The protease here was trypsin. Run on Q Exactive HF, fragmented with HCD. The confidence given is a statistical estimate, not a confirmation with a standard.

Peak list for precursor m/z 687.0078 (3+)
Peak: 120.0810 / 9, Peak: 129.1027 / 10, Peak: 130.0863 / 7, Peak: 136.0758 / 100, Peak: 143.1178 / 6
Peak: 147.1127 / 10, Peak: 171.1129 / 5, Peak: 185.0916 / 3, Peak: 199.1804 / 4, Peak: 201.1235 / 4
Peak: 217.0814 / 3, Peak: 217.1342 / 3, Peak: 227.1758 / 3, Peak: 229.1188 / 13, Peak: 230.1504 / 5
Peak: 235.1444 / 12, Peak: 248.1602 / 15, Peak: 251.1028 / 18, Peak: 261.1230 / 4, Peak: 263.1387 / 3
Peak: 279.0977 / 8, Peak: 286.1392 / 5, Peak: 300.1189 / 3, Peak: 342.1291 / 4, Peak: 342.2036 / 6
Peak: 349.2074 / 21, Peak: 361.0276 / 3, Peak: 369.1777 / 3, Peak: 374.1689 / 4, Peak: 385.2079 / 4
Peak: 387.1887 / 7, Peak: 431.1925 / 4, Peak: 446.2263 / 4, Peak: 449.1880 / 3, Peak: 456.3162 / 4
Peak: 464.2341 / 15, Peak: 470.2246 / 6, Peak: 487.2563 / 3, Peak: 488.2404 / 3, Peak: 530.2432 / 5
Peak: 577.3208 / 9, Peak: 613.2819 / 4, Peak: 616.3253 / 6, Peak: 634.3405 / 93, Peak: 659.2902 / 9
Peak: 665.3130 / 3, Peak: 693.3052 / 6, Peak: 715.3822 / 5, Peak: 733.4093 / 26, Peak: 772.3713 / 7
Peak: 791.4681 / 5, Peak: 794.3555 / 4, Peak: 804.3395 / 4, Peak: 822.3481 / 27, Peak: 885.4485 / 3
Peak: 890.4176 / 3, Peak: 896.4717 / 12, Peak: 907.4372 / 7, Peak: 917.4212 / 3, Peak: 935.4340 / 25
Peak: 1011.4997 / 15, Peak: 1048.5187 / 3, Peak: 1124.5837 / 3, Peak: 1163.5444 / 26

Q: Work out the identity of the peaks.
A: 147.1127 (y(1) +K); 248.1602 (y(2) +T); 349.2074 (y(3) +T); 464.2341 (y(4) +D); 577.3208 (y(5) +L); 634.3405 (y(6) +G); 733.4093 (y(7) +V); 896.4717 (y(8) +Y); 1011.4997 (y(9) +D); 1124.5837 (y(10) +L); 261.1230 (b(2) +YP); 449.1880 (b(4) +MG); 693.3052 (b(6) +PF); 822.3481 (b(7) +E); 935.4340 (b(8) +L); 1048.5187 (b(9) +L); 1163.5444 (b(10) +D); 129.1027 (y(1)-H2O); 130.0863 (y(1)-NH3); 230.1504 (y(2)-H2O); 446.2263 (y(4)-H2O); 616.3253 (y(6)-H2O); 804.3395 (b(7)-H2O); 917.4212 (b(8)-H2O); 665.3130 (a(6)); 794.3555 (a(7)); 907.4372 (a(8)); 143.1178 (int(GL-CO)); 171.1129 (int(GL)); 199.1804 (int(LL-CO)); 201.1235 (int(LD-CO)); 217.0814 (int(DT)); 227.1758 (int(LL)); 229.1188 (int(LD)); 235.1444 (int(YV-CO)); 251.1028 (int(DY-CO)); 263.1387 (int(YV)); 279.0977 (int(DY)); 286.1392 (int(GLD)); 342.2036 (int(LLD)); 374.1689 (int(PFE)); 385.2079 (int(VGLD)); 387.1887 (int(GLDT)); 431.1925 (int(GPFE)); 487.2563 (int(PFEL)); 530.2432 (int(PMGPF)); 659.2902 (int(PMGPFE)); 120.0810 (immonium F); 136.0758 (immonium Y)

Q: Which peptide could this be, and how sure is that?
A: {"YPMGPFELLDYVGLDTTK": 0.99}